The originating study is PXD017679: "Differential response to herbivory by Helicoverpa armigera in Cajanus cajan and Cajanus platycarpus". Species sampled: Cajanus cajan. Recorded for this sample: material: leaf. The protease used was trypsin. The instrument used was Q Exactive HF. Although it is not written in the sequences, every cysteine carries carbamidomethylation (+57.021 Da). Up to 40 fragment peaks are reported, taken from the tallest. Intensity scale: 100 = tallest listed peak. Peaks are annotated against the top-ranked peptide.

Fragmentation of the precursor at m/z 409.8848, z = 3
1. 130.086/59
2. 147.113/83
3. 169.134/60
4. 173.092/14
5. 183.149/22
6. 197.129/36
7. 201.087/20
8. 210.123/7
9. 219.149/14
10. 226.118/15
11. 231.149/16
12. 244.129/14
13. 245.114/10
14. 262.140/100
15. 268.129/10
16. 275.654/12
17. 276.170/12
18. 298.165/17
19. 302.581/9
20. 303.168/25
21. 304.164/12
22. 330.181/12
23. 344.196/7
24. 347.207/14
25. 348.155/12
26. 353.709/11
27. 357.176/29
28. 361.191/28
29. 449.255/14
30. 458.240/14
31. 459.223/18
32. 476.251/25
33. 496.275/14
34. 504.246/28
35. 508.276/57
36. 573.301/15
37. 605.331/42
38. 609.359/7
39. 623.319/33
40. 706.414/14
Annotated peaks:
262.140	y2
147.113	y1
169.134	int PV-28
130.086	y1-17
508.276	y4
605.331	y5
197.129	int PV
623.319	b5
303.168	y5(2+)
476.251	b4
201.087	int AE
459.223	b4-17
458.240	b4-18
347.207	b3
244.129	y2-18
173.092	int AE-28
276.170	b2
348.155	int AEF
330.181	b3-17
245.114	y2-17
344.196	int FPV
Sequence: FKAEFPVFDK - 0.99
Modifications: none
Intensity explained: 69%
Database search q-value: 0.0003
Taxon: Cajanus cajan
Observed mass: 1226.633 Da